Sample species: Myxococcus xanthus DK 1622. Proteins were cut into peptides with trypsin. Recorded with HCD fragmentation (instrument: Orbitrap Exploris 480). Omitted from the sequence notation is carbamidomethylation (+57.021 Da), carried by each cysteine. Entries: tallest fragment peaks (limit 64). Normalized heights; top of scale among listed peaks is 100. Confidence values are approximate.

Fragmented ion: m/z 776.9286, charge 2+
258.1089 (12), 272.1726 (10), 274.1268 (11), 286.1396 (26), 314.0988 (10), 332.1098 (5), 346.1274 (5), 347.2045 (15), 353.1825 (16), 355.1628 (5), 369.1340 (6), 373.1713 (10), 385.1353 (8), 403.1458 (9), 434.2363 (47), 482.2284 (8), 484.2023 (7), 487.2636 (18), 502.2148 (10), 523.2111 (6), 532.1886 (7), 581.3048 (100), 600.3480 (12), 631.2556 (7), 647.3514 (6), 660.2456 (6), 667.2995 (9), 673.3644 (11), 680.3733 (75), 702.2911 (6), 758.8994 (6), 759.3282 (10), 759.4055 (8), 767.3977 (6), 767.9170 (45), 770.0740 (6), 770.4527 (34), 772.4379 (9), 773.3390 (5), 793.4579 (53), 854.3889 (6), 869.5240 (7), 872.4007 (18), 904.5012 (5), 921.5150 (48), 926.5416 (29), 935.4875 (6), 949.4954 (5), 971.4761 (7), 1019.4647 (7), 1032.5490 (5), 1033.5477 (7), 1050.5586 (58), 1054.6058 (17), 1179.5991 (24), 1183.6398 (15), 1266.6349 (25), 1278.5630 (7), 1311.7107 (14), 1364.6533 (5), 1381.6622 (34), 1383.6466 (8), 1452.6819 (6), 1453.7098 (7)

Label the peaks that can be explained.
272.1726 -> y2, 353.1825 -> b3-NH3, 482.2284 -> b4-NH3, 487.2636 -> y5, 600.3480 -> y6, 647.3514 -> y13-H2O^2, 667.2995 -> b6-NH3, 767.9170 -> parent-H2O^2, 770.4527 -> y8, 869.5240 -> y9, 926.5416 -> y10, 935.4875 -> b9-H2O, 1054.6058 -> y11, 1183.6398 -> y12, 1311.7107 -> y13

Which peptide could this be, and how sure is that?
QLQEQGVGLLGGTPR - 99%
Another precursor seems to contribute: VADSEEQLVFSTAR (2+, m/z 776.38): 286.1396 -> b3, 347.2045 -> y3, 373.1713 -> b4, 434.2363 -> y4, 502.2148 -> b5, 581.3048 -> y5, 631.2556 -> b6, 680.3733 -> y6, 793.4579 -> y7, 872.4007 -> b8, 921.5150 -> y8, 971.4761 -> b9, 1050.5586 -> y9, 1179.5991 -> y10, 1266.6349 -> y11, 1381.6622 -> y12